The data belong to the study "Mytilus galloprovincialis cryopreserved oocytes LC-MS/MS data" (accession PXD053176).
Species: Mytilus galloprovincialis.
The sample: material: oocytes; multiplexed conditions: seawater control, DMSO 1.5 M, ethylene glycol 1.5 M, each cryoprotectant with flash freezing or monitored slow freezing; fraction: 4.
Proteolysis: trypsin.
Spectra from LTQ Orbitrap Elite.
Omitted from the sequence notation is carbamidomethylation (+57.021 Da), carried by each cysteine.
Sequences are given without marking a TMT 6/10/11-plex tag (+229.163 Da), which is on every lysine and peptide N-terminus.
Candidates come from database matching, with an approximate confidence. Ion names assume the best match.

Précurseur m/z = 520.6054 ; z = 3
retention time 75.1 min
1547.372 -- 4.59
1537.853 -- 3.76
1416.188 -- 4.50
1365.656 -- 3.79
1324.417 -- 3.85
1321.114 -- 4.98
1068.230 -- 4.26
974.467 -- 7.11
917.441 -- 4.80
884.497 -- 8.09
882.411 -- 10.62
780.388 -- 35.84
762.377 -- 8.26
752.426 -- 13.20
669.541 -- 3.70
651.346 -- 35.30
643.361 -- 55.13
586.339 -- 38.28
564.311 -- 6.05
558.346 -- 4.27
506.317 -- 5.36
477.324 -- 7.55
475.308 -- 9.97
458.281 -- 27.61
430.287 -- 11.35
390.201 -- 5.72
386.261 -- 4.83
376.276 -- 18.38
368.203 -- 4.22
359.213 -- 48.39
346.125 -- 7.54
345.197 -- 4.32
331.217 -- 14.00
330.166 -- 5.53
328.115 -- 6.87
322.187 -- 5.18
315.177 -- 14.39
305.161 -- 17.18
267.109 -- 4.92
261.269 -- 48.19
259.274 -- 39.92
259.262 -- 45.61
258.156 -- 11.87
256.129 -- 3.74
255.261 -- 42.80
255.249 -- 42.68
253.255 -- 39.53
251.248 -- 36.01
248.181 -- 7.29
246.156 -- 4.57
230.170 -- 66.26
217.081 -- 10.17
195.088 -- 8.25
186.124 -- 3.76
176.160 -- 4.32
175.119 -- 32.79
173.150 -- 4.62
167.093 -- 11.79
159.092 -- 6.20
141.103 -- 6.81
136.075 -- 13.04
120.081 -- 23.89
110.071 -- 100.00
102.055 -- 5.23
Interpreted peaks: immonium E (102.055) | immonium H (110.071) | immonium F (120.081) | internal GH-CO (167.093) | y1 (175.119) | internal GH (195.088) | internal ES (217.081) | whole tag (230.170) | internal HE (267.109) | y2-NH3 (305.161) | y2 (322.187) | internal ESE-H2O (328.115) | internal SEL (330.166) | a1 (331.217) | internal ESE (346.125) | b1 (359.213) | internal ELF (390.201) | a2 (430.287) | b2 (458.281) | a3 (558.346) | y4 (564.311) | b3 (586.339) | b4 (643.361) | y5 (651.346) | y6-H2O (762.377) | y6 (780.388) | y7 (917.441) | y8 (974.467)
Peptide call: EVQGHESELFR - secure, 99%
Calculated monoisotopic mass: 1558.7943 Da; Share of listed intensity explained: 55%; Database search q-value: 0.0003; Protein: Actin-modulator (MGAL_10B052904, A0A8B6HHG6); Residues: 128-138; Protein's organism: Mytilus galloprovincialis; Neutral mass: 1558.794 Da; Residues the ladder does not order: E8-L9